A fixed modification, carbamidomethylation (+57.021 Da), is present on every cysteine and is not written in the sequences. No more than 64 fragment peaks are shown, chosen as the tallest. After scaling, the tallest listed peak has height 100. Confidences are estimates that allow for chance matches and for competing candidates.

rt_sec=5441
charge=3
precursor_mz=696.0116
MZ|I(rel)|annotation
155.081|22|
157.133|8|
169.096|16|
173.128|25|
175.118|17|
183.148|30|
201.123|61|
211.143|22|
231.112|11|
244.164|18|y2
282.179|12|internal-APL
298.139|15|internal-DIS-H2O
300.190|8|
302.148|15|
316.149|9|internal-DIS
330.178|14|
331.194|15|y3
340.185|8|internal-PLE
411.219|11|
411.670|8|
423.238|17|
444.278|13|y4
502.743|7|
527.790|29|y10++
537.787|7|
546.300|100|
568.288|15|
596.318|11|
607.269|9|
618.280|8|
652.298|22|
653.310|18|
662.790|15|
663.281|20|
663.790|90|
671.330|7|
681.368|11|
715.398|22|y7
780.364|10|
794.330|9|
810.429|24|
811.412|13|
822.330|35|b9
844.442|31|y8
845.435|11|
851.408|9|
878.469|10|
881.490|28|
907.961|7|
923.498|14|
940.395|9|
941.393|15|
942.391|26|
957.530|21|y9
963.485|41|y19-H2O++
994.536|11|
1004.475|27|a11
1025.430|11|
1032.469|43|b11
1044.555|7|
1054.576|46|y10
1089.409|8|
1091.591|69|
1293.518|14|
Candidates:
  AAENGAQSAPLPLEGVDISPK plus a sodium ion in place of a proton (+21.982 Da), site not determined (prob. 40%)
Measured neutral mass: 2085.013 Da

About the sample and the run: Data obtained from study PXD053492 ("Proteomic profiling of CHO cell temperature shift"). Species of origin: Cricetulus griseus. Experimental condition: strain: CHO-K1 (monoclonal antibody producing); material: cells; medium: SFM-II; treatment: 37 °C (no shift). Protease: trypsin. Instrument: Orbitrap Eclipse; fragmentation: HCD.